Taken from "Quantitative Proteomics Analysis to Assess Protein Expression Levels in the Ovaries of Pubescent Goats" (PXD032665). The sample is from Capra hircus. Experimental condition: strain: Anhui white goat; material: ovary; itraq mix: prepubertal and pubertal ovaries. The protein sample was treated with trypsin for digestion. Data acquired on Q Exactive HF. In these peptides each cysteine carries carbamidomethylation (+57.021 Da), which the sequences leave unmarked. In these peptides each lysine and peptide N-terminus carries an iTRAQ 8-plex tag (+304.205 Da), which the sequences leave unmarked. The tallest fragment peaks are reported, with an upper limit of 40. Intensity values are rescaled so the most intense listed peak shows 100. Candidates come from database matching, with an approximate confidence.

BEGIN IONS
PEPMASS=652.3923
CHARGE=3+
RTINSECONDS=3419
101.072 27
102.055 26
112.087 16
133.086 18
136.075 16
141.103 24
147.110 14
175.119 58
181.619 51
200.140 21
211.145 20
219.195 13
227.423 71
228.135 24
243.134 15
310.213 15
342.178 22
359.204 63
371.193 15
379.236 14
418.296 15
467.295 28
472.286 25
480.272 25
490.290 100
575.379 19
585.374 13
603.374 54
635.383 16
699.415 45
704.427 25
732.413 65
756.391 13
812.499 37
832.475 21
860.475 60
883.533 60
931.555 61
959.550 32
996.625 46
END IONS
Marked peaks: none made
Sequences that fit: unidentified
Measured neutral mass: 1954.155 Da